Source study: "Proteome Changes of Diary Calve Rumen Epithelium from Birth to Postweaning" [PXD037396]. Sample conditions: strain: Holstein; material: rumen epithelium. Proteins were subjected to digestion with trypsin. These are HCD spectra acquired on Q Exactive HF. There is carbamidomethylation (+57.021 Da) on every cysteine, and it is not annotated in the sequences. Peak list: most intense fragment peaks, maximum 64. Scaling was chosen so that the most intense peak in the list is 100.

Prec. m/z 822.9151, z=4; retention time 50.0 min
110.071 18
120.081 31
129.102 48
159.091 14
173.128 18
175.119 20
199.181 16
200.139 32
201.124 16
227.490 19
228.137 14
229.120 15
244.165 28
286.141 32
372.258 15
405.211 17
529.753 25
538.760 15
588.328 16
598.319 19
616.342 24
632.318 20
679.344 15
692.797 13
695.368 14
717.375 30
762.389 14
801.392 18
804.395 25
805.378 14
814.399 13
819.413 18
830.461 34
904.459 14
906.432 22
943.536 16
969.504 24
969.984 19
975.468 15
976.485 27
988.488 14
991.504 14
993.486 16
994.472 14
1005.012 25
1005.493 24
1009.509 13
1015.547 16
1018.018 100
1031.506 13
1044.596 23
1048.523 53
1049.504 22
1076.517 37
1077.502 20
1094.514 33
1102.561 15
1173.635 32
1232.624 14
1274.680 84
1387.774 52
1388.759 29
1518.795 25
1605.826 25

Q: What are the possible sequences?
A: KAPGFGGFGSSTVSGGSTTSMITETIIETDKPK, confident

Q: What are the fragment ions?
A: 244.165 = y2, 372.258 = y3, 588.328 = y5, 717.375 = y6, 830.461 = y7, 943.536 = y8, 1044.596 = y9, 1173.635 = y10, 1274.680 = y11, 1387.774 = y12, 1518.795 = y13, 1605.826 = y14, 904.459 = y16²⁺, 632.318 = y17³⁺, 976.485 = y18²⁺, 1005.012 = y19²⁺, 1048.523 = y20²⁺, 200.139 = b2, 762.389 = b8, 819.413 = b9, 906.432 = b10, 993.486 = b11, 1094.514 = b12, 129.102 = y1-H2O, 801.392 = b9-H2O, 975.468 = b11-H2O, 1076.517 = b12-H2O, 1077.502 = b12-NH3, 538.760 = b12-H2O²⁺, 1049.504 = b23-H2O²⁺, 173.128 = int TV-CO, 201.124 = int TV, 120.081 = imm. F

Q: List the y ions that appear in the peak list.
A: y2, y3, y5, y6, y7, y8, y9, y10, y11, y12, y13, y14, y16, y17, y18, y19 and y20.